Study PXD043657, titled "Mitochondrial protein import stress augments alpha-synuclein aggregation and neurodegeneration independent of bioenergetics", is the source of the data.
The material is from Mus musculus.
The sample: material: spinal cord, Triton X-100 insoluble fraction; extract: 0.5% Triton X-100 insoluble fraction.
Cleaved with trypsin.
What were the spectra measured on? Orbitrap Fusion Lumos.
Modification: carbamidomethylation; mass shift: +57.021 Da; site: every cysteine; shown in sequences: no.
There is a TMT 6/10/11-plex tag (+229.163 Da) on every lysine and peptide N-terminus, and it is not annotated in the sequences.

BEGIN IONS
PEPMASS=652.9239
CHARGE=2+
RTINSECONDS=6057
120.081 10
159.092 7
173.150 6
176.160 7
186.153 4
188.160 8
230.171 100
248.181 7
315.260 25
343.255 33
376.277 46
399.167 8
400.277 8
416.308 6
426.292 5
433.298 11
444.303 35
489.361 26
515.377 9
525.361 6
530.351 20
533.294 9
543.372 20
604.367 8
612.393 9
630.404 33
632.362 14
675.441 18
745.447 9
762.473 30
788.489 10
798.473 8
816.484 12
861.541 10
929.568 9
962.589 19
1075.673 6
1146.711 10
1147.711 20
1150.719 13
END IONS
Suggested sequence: LTVSWLK
Estimated confidence: 50%
Runners-up: ITVSWLK (50%)
The sequence fits with Ile and with Leu.
Precursor neutral mass: 1303.833 Da
Fragment assignments (first sequence): 230.171 is tag ion, 376.277 is y1, 444.303 is b2, 630.404 is b4, 343.255 is b1, 762.473 is y4, 489.361 is y2, 315.260 is a1, 543.372 is b3, 962.589 is y6, 675.441 is y3, 816.484 is b5, 788.489 is a5, 861.541 is y5, 929.568 is b6, 515.377 is a3, 612.393 is b4-H2O, 745.447 is y4-NH3, 798.473 is b5-H2O, 159.092 is immonium W, 416.308 is a2, 525.361 is b3-H2O, 426.292 is b2-H2O